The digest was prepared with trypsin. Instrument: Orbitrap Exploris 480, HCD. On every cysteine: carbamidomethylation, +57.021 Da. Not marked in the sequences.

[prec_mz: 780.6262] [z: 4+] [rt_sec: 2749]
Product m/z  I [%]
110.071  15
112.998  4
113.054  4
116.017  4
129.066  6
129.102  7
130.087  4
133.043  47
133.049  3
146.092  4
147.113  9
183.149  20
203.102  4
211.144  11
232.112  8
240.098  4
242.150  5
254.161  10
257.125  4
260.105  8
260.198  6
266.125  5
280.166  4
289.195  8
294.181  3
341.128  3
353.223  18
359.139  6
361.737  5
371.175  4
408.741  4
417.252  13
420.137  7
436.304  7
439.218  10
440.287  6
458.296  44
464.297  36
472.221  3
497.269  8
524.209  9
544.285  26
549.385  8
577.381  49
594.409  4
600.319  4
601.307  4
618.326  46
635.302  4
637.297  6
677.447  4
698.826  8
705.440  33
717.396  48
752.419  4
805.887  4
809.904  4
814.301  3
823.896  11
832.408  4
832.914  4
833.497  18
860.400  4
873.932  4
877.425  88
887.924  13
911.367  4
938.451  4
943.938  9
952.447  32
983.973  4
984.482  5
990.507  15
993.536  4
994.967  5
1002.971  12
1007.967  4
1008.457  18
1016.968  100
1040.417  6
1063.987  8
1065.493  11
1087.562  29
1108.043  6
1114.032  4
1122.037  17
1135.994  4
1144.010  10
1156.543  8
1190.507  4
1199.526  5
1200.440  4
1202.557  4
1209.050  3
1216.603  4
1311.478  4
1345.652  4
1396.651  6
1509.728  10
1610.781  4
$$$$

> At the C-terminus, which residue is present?
Lysine, i.e. K.

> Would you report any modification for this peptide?
None to report.

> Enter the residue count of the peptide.
25 amino acid residues.

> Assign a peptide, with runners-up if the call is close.
RPPLLQQCCNELHQEEPLCVCPTLK - near certain

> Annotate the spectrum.
b16++ 1016.968; y7 877.425; b5 577.381; y6 717.396; Imm-C(cam) 133.043; y5 618.326; y4 458.296; b4 464.297; b6 705.440; b15++ 952.447; y9 1087.562; y9++ 544.285; int PL-CO 183.149; b16-NH3++ 1008.457; b7 833.497; b6++ 353.223; b18++ 1122.037; y8 990.507; Imm-H 110.071; b14++ 887.924; b7++ 417.252; int PL 211.144; b13++ 823.896; b17++ 1065.493; b12 1509.728; b2 254.161; y7++ 439.218; y18++ 1144.010; y1 147.113; b15-NH3++ 943.938; int HQEE 524.209; y17++ 1063.987; int CV 260.105; a5 549.385; b11++ 698.826; b5++ 289.195; int CV-CO 232.112; b8++ 497.269; y1-H2O 129.102; int CVC 420.137; a4 436.304; int CPT 359.139; y4-H2O 440.287; b11 1396.651; y2 260.198; y16++ 13C 984.482; y19-NH3++ 1199.526; int LQ 242.150; int HQ 266.125; y7-NH3 860.400; b16-H2O++ 1007.967; y13++ 805.887; a6 677.447; b15+++ 635.302; int PLC 371.175; y5-H2O 600.319; y10 1216.603; y11 1345.652; int QQ 257.125; b7-NH3++ 408.741; b8 993.536; y1-NH3 130.087; y16++ 983.973; int CPT-H2O 341.128; int CPTL 472.221

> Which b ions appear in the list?
b2, b4, b5, b6, b7, b8, b11, b12, b13, b14, b15, b16, b17 and b18.